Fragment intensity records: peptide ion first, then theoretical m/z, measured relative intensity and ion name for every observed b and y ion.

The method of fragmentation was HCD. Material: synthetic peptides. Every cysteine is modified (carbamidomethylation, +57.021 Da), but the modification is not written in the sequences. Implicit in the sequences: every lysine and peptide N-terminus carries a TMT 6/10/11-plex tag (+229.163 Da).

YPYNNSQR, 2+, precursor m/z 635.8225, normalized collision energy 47
175.12 <55> (y1)
303.18 <13> (y2)
390.21 <11> (y3)
393.23 <100> (b1)
490.29 <9> (b2)
504.25 <6> (y4)
618.30 <5> (y5)
653.35 <19> (b3)
767.39 <20> (b4)
781.36 <11> (y6)
878.41 <39> (y7)

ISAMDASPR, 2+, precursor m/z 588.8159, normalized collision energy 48
175.12 <83> (y1)
272.17 <51> (y2)
343.25 <46> (b1)
359.20 <12> (y3)
430.24 <100> (y4)
430.29 <25> (b2)
501.32 <51> (b3)
545.27 <5> (y5)
632.36 <17> (b4)
676.31 <3> (y6)
747.39 <75> (b5)
818.43 <8> (b6)
834.38 <8> (y8)
1002.51 <3> (b8)

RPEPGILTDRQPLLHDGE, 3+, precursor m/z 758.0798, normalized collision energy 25
457.17 <100> (y4)
746.93 <50> (b11(2+))
851.99 <50> (b13(2+))
908.54 <100> (b14(2+))

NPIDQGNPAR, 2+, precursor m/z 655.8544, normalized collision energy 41
175.12 <62> (y1)
246.16 <2> (y2)
343.21 <30> (y3)
344.21 <100> (b1)
441.27 <12> (b2)
457.25 <4> (y4)
484.25 <1> (y9(2+))
514.27 <12> (y5)
554.35 <18> (b3)
642.33 <83> (y6)
669.38 <51> (b4)
757.36 <18> (y7)
797.44 <7> (b5)
854.46 <14> (b6)
870.44 <8> (y8)
967.50 <56> (y9)
968.50 <40> (b7)

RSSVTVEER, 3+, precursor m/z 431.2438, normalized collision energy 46
175.12 <100> (y1)
193.64 <24> (b1(2+))
237.16 <9> (b2(2+))
280.67 <20> (b3(2+))
304.16 <68> (y2)
330.21 <7> (b4(2+))
380.73 <20> (b5(2+))
386.27 <5> (b1)
430.26 <3> (b6(2+))
433.20 <25> (y3)
473.30 <3> (b2)
494.78 <2> (b7(2+))
532.27 <18> (y4)
560.34 <7> (b3)
633.32 <25> (y5)
659.40 <5> (b4)
760.45 <8> (b5)
819.42 <3> (y7)
906.45 <7> (y8)